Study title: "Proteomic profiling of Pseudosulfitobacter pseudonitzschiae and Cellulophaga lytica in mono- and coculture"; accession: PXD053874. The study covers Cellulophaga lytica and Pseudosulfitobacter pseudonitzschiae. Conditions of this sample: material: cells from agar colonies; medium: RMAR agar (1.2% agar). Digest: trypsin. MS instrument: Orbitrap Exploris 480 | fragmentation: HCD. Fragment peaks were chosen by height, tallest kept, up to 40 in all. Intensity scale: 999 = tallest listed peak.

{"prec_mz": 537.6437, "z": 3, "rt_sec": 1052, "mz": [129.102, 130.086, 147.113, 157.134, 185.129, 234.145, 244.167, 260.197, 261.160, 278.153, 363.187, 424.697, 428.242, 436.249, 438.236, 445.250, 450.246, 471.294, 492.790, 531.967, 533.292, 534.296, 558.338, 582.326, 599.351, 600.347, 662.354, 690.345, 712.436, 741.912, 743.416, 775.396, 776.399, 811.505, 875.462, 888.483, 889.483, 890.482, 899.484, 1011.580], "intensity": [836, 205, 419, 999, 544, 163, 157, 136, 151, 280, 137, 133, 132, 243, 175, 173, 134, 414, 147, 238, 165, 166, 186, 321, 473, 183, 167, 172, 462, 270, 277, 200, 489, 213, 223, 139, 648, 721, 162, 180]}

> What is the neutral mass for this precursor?
Take the m/z, subtract 1.00728, multiply what remains by 3, and you get 1609.909 Da.

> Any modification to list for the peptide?
No, none to report.

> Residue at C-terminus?
That is lysine (K).

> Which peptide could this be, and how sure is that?
KDEVKAEVIQGGPLK
Confidence: 0.99

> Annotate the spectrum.
- y1-H2O, 129.102
- y6, 599.351
- y7, 712.436
- y1, 147.113
- y5, 471.294
- b5-H2O, 582.326
- y14^2+, 741.912
- prec-NH3^3+, 531.967
- y8, 811.505
- y1-NH3, 130.086
- y10, 1011.580
- b8, 899.484
- y2, 260.197
- b8^2+, 450.246
Another precursor seems to contribute: AILNQAVESK (2+, m/z 536.80): b2 185.129, y2 234.145, y3 363.187, y5 533.292, y7 775.396, y8 888.483